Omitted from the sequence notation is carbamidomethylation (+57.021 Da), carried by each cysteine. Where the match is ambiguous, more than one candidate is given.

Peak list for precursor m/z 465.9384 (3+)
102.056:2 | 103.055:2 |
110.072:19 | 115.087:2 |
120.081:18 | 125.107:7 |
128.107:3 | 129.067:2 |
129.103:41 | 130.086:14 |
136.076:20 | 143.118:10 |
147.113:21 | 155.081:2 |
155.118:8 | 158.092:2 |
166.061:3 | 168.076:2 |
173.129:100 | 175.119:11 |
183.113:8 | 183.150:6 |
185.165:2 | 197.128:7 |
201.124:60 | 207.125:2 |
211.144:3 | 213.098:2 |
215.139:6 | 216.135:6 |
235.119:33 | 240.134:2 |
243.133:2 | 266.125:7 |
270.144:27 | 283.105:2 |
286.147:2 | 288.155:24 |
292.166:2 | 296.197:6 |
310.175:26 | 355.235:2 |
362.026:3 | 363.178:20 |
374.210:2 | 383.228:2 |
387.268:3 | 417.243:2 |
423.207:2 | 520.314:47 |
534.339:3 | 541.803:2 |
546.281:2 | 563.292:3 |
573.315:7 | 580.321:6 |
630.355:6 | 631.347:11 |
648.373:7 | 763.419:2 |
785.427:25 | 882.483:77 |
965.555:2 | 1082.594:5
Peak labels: y1 = 147.113; y2 = 310.175; y4 = 520.314; y5 = 648.373; y6 = 785.427; y7 = 882.483; y9 = 1082.594; y9^2 = 541.803; b2 = 201.124; y1-H2O = 129.103; y1-NH3 = 130.086; y2-H2O = 292.166; y5-NH3 = 631.347; b2-H2O = 183.113; b3-H2O = 296.197; b4-H2O = 383.228; a2 = 173.129; internal LP-CO = 183.150; internal PH-CO = 207.125; internal LP = 211.144; internal PH = 235.119; internal HQ = 266.125; internal SLS-H2O = 270.144; internal SLS = 288.155; internal PHQ = 363.178; internal PIY = 374.210; internal PHQPI = 573.315; imm. H = 110.072; imm. Y = 136.076
Assignment: LSLSLPHQPIYK (99%)
PTMs: none
Formula: C66H106N16O17
Calculated mass: 1394.7922 Da
Share of listed intensity explained: 82%
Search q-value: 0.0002
Protein's organism: Verticillium dahliae
Precursor neutral mass: 1394.793 Da

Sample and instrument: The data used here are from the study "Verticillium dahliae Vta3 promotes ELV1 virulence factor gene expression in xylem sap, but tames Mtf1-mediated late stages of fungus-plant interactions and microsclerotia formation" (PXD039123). Source species: Verticillium dahliae JR2. Sample conditions: strain: JR2; material: mycelium; medium: potato dextrose medium; time: 5 days growth; extract: GFP-Trap pull-down eluate. Cleaved with trypsin. Note that the instrument was Q Exactive HF. Note that fragments of known charge are reported as if singly charged.